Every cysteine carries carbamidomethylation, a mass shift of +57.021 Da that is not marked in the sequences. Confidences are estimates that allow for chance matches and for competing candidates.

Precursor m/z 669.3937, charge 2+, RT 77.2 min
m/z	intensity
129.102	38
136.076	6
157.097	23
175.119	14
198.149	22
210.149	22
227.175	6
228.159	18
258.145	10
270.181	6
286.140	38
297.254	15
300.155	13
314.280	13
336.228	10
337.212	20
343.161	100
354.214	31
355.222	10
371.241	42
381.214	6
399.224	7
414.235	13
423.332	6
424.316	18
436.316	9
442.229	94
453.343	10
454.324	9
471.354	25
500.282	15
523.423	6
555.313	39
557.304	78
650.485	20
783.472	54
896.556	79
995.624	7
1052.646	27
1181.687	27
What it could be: {"(carb)-IEGVLLLGEPVR": "99%"}
Molecular formula: C60H104N16O18
Monoisotopic mass: 1336.7715 Da
Precursor mass error: +1.0 ppm
Intensity explained: 76%
Protein match: Haloacid dehalogenase-like hydrolase domain-containing 5 (HDHD5, Q9BXW7)
Organism: Homo sapiens
Observed mass: 1336.773 Da
Residues whose order the peaks leave open: P10-V11
Annotation:
* 343.161 = b3
* 442.229 = b4
* 896.556 = y8
* 557.304 = y5
* 783.472 = y7
* 371.241 = y3
* 555.313 = b5
* 129.102 = a1
* 286.140 = b2
* 354.214 = y3-NH3
* 1181.687 = y11
* 1052.646 = y10
* 157.097 = b1
* 500.282 = y4
* 175.119 = y1
* 300.155 = internal-LGE
* 414.235 = a4
* 258.145 = a2
* 399.224 = internal-EGVL
* 995.624 = y9
* 227.175 = internal-LL
* 270.181 = internal-GVL

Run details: In terms of species, the sample is from Homo sapiens. Recorded for this sample: clinical group: histologically normal; time: adult; material: CD4+ T cells; extract: basic reversed-phase peptide fractionation; method: basic reversed-phase fractionation, LTQ Orbitrap Elite; fraction: 14. Proteolysis: trypsin. Which fragmentation method? HCD.